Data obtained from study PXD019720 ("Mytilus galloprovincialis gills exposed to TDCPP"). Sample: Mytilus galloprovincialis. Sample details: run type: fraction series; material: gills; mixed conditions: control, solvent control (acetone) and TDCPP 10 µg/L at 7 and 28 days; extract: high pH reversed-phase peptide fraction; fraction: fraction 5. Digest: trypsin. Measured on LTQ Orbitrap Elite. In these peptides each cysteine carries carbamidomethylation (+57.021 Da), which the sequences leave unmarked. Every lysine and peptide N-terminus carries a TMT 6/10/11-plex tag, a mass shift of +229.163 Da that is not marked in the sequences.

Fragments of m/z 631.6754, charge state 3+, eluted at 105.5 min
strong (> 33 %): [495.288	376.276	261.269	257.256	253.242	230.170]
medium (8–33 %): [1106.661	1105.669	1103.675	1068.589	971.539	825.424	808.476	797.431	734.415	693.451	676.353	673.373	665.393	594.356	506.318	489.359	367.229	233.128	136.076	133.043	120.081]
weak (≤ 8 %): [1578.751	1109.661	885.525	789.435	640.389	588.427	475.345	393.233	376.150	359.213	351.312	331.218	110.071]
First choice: HQVACPYN(deam)GFLK (almost certain)
PTMs: deamidation on N8
Elemental formula: C81[13C]8H135N19[15N]2O22S
Precursor mass error: +1.2 ppm
Backbone bonds with an ion: 10 of 11
Labelled peaks: 110.07 (imm H); 120.08 (imm F); 133.04 (imm C(cam)); 136.08 (imm Y); 230.17 (tag ion); 367.23 (b1); 376.15 (int(PYN(deam))); 376.28 (y1); 489.36 (y2); 495.29 (b2); 594.36 (b3); 665.39 (b4); 693.45 (y4); 797.43 (a5); 808.48 (y5); 825.42 (b5); 971.54 (y6); 1068.59 (y7)